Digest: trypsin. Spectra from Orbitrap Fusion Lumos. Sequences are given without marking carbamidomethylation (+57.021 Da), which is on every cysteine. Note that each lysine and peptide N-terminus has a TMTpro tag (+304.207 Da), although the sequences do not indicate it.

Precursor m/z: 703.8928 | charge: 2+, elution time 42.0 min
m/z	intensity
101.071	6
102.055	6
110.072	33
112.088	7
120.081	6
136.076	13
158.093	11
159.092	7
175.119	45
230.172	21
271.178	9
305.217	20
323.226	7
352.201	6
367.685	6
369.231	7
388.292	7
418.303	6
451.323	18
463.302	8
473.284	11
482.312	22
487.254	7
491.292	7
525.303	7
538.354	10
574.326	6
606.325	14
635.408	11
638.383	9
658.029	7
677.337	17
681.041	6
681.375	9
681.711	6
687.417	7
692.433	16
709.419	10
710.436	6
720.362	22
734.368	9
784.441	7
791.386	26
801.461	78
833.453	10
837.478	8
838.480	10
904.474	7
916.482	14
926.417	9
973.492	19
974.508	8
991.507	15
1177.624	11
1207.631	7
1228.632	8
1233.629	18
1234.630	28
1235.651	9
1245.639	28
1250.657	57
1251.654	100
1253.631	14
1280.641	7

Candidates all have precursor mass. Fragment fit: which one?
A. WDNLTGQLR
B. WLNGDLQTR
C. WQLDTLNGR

A, which is WDNLTGQLR. Count of matched b and y ions: 11 for A, 3 for B and 3 for C.

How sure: 99%
Identified fragments:
ion	m/z
y7	801.461
y1	175.119
b3	720.362
intact tag	305.217
b6-18	973.492
b6	991.507
b2	606.325
y8	916.482
y1-17	158.093
y4	473.284
b4	833.453
y2-17	271.178
a1	463.302
b6-17	974.508
imm. R-17	112.088
y7-17	784.441
imm. W	159.092
b1	491.292
y6	687.417
imm. Q	101.071
y5	574.326
Likely co-fragmented peptide: DAGEGGLSLAIEGPSK, charge 3, m/z 703.73; its peaks: y1 451.323, y2 538.354, y3 635.408, b5 734.368, b6 791.386, b7 904.474